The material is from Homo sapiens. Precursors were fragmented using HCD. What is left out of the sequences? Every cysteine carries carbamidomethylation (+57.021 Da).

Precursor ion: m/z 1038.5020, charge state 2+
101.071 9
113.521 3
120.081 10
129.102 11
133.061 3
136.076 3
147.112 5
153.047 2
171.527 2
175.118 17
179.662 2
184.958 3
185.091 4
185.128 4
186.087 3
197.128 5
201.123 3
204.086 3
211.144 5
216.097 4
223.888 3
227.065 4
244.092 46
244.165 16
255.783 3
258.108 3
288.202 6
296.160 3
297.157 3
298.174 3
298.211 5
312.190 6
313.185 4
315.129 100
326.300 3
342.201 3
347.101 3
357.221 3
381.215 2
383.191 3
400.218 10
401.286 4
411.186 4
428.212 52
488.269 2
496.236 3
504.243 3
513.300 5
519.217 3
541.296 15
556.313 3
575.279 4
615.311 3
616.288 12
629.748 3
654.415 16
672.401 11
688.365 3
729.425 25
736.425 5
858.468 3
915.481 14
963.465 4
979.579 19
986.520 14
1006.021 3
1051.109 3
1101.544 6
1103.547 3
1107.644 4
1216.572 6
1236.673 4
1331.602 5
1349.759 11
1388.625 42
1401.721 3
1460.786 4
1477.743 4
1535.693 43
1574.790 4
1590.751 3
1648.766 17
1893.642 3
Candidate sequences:
* DQALLFGDDDAGEGPSSLIR, 0.99
Molecular formula: C88H138N24O34; Monoisotopic mass: 2074.9807 Da; Precursor error: +4.2 ppm; Share of listed intensity explained: 68%; Backbone bonds with an ion: 16 of 19; Protein: ATP-dependent RNA helicase DDX24 (DDX24, Q9GZR7); Position in protein: 327-346; Organism: Homo sapiens; Measured neutral mass: 2074.989 Da; Order taken from the database: D1-Q2, P15-S17
Ion assignments:
  175.118 y(1) +R
  288.202 y(2) +I
  401.286 y(3) +L
  672.401 y(6) +PSS
  729.425 y(7) +G
  858.468 y(8) +E
  915.481 y(9) +G
  986.520 y(10) +A
  1101.544 y(11) +D
  1216.572 y(12) +D
  1331.602 y(13) +D
  1388.625 y(14) +G
  1535.693 y(15) +F
  1648.766 y(16) +L
  244.092 b(2) +DQ
  315.129 b(3) +A
  428.212 b(4) +L
  541.296 b(5) +L
  688.365 b(6) +F
  227.065 b(2)-NH3
  411.186 b(4)-NH3
  216.097 a(2)
  400.218 a(4)
  513.300 a(5)
  185.091 internal PS
  185.128 internal AL
  201.123 internal SL
  258.108 internal AGE
  298.211 internal ALL
  313.185 internal QAL
  101.071 immonium Q
  120.081 immonium F